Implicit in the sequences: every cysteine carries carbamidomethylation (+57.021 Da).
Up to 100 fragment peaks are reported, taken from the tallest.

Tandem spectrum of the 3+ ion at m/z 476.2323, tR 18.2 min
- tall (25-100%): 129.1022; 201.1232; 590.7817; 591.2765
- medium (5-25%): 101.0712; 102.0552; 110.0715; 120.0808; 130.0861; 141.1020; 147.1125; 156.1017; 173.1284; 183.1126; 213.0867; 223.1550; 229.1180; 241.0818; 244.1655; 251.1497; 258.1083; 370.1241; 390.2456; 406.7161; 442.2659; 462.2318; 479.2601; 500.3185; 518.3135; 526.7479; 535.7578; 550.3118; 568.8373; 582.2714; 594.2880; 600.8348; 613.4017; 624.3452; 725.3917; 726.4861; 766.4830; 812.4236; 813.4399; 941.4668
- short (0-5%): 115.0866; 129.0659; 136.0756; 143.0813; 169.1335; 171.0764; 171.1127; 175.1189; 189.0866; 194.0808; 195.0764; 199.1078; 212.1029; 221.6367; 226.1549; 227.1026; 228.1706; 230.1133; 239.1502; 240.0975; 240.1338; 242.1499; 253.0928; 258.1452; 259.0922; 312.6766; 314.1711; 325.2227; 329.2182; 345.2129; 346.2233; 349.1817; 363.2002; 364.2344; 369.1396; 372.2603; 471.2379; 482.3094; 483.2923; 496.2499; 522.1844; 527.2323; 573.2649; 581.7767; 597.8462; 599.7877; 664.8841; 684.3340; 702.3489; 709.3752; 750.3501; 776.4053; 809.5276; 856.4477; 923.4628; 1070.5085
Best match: DIQEESTFSSRK 99%
Theoretical neutral mass: 1425.6736 Da
Cleavages seen: 8 of 11
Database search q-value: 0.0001
Protein: Leucine-rich PPR motif-containing protein, mitochondrial (LRPPRC, P42704)
Location: 67-78
Taxon: Homo sapiens
Measured neutral mass: 1425.675 Da
What each peak is:
a2: 201.1232
y1-H2O: 129.1022
y10-NH3(2+): 591.2765
y10-H2O(2+): 590.7817
y5: 624.3452
imm F: 120.0808
y7: 812.4236
y8: 941.4668
y6: 725.3917
y1: 147.1125
EE-H2O internal: 241.0818
imm Q: 101.0712
y1-NH3: 130.0861
b2: 229.1180
y9-H2O(2+): 526.7479
imm E: 102.0552
y7(2+): 406.7161
y3: 390.2456
y8-H2O(2+): 462.2318
QE internal: 258.1083
y9(2+): 535.7578
QE-CO internal: 230.1133
y10(2+): 599.7877
y8(2+): 471.2379
QE-H2O internal: 240.0975
ST-H2O internal: 171.0764
y6(2+): 363.2002
IQ internal: 242.1499
y5(2+): 312.6766
y8-H2O: 923.4628
ST internal: 189.0866
EE internal: 259.0922
y9: 1070.5085

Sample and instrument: The sample was prepared from Homo sapiens. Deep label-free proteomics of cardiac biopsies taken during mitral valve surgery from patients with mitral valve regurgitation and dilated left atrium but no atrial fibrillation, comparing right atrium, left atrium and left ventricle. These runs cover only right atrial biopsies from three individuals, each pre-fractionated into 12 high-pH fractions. Experimental condition: material: right atrium biopsy; clinical group: mitral valve regurgitation; fraction: 10. The digesting enzyme was trypsin. Instrument: Q Exactive; fragmentation: HCD.